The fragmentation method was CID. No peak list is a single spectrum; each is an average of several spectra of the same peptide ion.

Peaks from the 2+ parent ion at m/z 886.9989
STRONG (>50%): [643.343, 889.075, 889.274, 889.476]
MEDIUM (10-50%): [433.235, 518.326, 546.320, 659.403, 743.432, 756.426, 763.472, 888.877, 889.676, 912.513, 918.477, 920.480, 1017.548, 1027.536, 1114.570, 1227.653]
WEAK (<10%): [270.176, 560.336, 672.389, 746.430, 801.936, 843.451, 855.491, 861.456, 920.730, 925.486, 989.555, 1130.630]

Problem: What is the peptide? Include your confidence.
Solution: AVVYLISDGVIPSNIGR (0.99)

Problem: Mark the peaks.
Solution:
| m/z | ion |
|---|---|
| 270.176 | b3 |
| 433.235 | b4 |
| 518.326 | a5 |
| 546.320 | b5 |
| 643.343 | y6 |
| 659.403 | b6 |
| 746.430 | b7 |
| 756.426 | y7 |
| 801.936 | y15^2 |
| 843.451 | b8-H2O |
| 855.491 | y8 |
| 861.456 | b8 |
| 912.513 | y9 |
| 918.477 | b9 |
| 989.555 | a10 |
| 1017.548 | b10 |
| 1027.536 | y10 |
| 1114.570 | y11 |
| 1130.630 | b11 |